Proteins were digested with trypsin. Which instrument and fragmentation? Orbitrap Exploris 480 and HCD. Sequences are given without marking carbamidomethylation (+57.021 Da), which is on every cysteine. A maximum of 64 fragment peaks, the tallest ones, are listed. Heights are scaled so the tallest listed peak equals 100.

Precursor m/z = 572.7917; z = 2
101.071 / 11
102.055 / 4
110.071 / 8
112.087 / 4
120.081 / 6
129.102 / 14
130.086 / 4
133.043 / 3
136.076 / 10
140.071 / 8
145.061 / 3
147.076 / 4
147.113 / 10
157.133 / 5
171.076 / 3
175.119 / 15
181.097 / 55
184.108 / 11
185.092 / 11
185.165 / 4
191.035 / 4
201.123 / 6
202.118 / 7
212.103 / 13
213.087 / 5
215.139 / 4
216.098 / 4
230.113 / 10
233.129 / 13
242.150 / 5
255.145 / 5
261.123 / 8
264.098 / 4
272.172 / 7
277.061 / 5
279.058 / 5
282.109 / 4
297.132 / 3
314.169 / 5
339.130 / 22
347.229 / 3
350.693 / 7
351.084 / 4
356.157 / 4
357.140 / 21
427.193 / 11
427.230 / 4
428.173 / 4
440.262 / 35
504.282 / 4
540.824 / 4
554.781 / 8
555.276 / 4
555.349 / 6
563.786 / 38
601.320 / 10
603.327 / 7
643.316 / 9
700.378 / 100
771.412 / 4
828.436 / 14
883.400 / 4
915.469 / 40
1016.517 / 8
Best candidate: QTSGAPYPAPR
Est. probability: 99%
Competing matches: none
Mods: none
Elemental formula: C50H77N15O16
Precursor mass error: +1.4 ppm
Intensity explained: 60%
Annotation: 700.378 is y6; 915.469 is y9; 563.786 is prec-H2O++; 440.262 is y4; 357.140 is b4-NH3; 175.119 is y1; 828.436 is y8; 233.129 is int. PY-CO; 212.103 is b2-H2O; 101.071 is a1; 427.193 is b5-H2O; 230.113 is b2; 136.076 is Imm-Y; 1016.517 is y10; 261.123 is int. PY; 202.118 is a2; 272.172 is y2; 603.327 is y5; 350.693 is y6++; 255.145 is y2-NH3; 213.087 is b2-NH3; 428.173 is b5-NH3; 771.412 is y7; 356.157 is b4-H2O; 216.098 is int. SGA; 112.087 is Imm-R-NH3; 145.061 is int. SG